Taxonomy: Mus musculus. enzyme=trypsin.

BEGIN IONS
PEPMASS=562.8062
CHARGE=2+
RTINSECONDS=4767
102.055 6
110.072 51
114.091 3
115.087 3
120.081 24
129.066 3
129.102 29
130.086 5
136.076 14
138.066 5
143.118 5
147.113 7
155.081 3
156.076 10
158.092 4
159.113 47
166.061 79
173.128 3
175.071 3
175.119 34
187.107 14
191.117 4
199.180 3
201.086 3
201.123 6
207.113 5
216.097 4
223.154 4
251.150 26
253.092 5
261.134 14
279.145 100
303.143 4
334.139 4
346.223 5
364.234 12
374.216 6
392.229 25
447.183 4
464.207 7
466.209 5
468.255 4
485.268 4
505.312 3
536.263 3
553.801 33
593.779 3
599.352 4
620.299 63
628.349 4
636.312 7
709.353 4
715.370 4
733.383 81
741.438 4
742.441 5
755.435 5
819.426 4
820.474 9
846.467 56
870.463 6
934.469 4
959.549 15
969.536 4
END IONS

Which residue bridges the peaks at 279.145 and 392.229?
The spacing of 113.084 matches leucine or isoleucine (L/I), whose residue mass is 113.084.

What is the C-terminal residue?
Arginine, i.e. R.

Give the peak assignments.
175.119 = y(1), 464.207 = y(4), 620.299 = y(6), 733.383 = y(7), 846.467 = y(8), 959.549 = y(9), 166.061 = b(1), 279.145 = b(2), 392.229 = b(3), 505.312 = b(4), 158.092 = y(1)-NH3, 447.183 = y(4)-NH3, 715.370 = y(7)-H2O, 261.134 = b(2)-H2O, 374.216 = b(3)-H2O, 138.066 = a(1), 251.150 = a(2), 364.234 = a(3), 553.801 = precursor-H2O²⁺, 159.113 = internal VS-CO, 175.071 = internal SS, 187.107 = internal VS, 110.072 = immonium H

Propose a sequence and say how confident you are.
(fo)-HLIIGVSSDR (85%) or something unlisted (15%)

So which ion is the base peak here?
The ion observed at m/z 279.145 is b(2). It represents the first 2 residues (HL), charge 1+.